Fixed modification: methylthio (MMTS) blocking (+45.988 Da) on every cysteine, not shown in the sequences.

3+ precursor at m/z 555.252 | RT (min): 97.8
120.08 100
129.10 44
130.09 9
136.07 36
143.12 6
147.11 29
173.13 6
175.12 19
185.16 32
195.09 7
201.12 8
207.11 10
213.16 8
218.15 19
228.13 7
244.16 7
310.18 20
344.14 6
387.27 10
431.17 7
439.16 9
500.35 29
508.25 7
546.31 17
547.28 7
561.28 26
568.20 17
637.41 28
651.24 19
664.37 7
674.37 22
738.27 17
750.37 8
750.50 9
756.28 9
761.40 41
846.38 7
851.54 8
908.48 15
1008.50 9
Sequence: HGDEETSFSLDDIAK (99%)
Modified residues: none
Chemical formula: C70H106N18O29
Calculated mass: 1662.7373 Da
Share of listed intensity explained: 57%
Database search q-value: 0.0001
Protein: tRNA (34-2'-O)-methyltransferase regulator RTT10 (RTT10, Q08924)
Residues whose order the peaks leave open: H1-G2, D3-E4, T6-S7, D11-I13
Peak annotations: y(1) 147.11 | y(2) 218.15 | y(5) 561.28 | y(6) 674.37 | y(7) 761.40 | y(8) 908.48 | b(2) 195.09 | b(4) 439.16 | b(5) 568.20 | b(7) 756.28 | y(1)-H2O 129.10 | y(1)-NH3 130.09 | y(2)-NH3 201.12 | b(6)-H2O 651.24 | b(7)-H2O 738.27 | internal LDD 344.14 | internal SLDD 431.17 | immonium F 120.08

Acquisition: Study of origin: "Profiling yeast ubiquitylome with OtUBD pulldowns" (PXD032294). Species sampled: Saccharomyces cerevisiae. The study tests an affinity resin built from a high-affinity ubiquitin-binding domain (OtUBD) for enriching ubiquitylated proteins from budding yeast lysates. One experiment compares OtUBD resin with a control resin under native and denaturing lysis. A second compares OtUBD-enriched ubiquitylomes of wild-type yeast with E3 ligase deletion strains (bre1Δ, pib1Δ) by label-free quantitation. The sample: material: whole cell lysate, affinity pulldown eluate; medium: YPD; time: mid-exponential phase. The protein sample was treated with trypsin for digestion. What were the spectra measured on? Q Exactive.